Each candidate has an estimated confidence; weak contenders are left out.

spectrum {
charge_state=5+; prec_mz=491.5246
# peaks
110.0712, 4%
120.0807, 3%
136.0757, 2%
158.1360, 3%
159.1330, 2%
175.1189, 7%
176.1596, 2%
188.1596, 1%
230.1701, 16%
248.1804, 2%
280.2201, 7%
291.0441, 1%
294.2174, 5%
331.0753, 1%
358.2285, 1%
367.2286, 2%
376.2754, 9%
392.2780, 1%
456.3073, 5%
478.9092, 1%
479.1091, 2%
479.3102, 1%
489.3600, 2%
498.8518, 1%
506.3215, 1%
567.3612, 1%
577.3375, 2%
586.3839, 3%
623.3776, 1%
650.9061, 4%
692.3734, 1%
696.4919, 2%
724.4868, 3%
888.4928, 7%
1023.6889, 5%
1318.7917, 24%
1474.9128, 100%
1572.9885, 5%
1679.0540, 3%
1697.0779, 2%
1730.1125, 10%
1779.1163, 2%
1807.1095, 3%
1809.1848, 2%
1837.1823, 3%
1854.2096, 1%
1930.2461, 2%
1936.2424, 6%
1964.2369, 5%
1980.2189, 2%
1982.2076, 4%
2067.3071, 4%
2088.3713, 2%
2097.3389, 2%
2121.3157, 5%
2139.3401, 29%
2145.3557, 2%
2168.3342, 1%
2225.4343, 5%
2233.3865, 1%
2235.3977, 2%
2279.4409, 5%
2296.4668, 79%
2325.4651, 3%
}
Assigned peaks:
- 376.2754: y1 +K(tmt)
- 489.3600: y2 +L
- 1730.1125: y9
- 367.2286: b1 +(tmt)-H
- 724.4868: b2 +K(tmt)
- 1837.1823: b8
- 696.4919: a2
- 1809.1848: a8
- 110.0712: imm. H
- 230.1701: cleaved tag
Call: (tmt)-HK(tmt)PK(tmt)ATK(tmt)EQLK(tmt) (prob. 90%)
Modified residues: a TMT 6/10/11-plex tag on the N-terminus, a TMT 6/10/11-plex tag on K2, a TMT 6/10/11-plex tag on K4, a TMT 6/10/11-plex tag on K7 and a TMT 6/10/11-plex tag on K11
Calculated mass: 2452.5868 Da
Mass error: -0.1 ppm
Intensity explained: 12%
Order taken from the database: P3-E8

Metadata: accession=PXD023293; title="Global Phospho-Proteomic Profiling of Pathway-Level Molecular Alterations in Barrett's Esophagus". Organism(s): Homo sapiens. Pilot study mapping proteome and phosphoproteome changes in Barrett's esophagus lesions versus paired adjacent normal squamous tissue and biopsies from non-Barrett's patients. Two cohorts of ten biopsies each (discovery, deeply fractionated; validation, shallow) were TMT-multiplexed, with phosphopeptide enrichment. Sample conditions: material: esophageal biopsy; multiplexed: Barrett's esophagus, paired adjacent normal and non-Barrett's control biopsies. Digestion: trypsin. MS instrument: Q Exactive HF-X. Fragment m/z values are singly charged equivalents where a charge could be assigned, and as recorded otherwise.